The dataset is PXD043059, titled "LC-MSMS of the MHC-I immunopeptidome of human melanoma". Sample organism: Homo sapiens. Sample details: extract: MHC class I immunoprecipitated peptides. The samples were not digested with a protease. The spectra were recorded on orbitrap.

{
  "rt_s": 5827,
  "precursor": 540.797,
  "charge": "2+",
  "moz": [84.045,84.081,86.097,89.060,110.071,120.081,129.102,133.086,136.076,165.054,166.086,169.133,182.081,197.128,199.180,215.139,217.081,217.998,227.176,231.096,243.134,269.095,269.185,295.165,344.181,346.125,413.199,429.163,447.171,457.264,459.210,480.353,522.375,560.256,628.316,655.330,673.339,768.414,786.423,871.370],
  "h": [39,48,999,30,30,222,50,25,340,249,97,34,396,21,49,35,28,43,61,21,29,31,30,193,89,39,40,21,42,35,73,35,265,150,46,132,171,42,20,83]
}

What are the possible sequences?
LTDTELILY
Probability: 0.99

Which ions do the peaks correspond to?
84.045: imm. E-H2O
86.097: imm. L/I
136.076: imm. Y
182.081: y1
197.128: b2-H2O
199.180: internal LI-CO
215.139: b2
217.081: internal TD
227.176: internal LI
231.096: internal TE
243.134: internal EL
295.165: y2
344.181: internal TEL
346.125: internal DTE
413.199: b4-H2O
447.171: internal TDTE
457.264: internal TELI
459.210: internal DTEL
560.256: b5
655.330: b6-H2O
673.339: b6
768.414: b7-H2O
786.423: b7